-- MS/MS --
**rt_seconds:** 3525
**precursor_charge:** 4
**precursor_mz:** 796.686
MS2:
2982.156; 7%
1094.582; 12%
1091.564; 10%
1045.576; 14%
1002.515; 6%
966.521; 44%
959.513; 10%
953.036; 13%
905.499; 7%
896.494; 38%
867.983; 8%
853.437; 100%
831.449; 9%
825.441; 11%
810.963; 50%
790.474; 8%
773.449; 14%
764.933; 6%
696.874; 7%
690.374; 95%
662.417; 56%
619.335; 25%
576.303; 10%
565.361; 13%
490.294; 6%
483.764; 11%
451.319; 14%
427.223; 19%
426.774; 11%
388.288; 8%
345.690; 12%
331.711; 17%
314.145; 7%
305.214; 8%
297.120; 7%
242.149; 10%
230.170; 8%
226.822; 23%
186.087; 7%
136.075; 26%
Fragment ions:
136.075: immonium Y
186.087: internal-QG
242.149: internal-LQ
305.214: cleaved tag
314.145: internal-QGQ
331.711: y_3 2+
451.319: y_1
490.294: b_2
565.361: y_2
619.335: b_3
662.417: y_3
690.374: b_4
773.449: y_4-NH3
790.474: y_4
810.963: y_9 2+
825.441: a_5
831.449: internal-PK[TMTpro]GED
853.437: b_5
867.983: y_10 2+
896.494: y_11 2+
905.499: y_5
953.036: y_12 2+
959.513: internal-PK[TMTpro]GEDQ
966.521: b_6
1045.576: y_14 2+
1091.564: y_7
1094.582: b_7
ID: [TMTpro]-ANEAYLQGQLGNPK[TMTpro]GEDQPNK[TMTpro]
Confidence in the match: 0.99
Calculated mass: 3182.7142 Da | Intensity explained: 83% | Backbone bonds with an ion: 16 of 20 | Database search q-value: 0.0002 | Stretches of unproven order: A1-N2, G8-Q9, P13-K14, G15-E16

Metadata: Proteins were digested with trypsin. Data were collected on Orbitrap Fusion Lumos.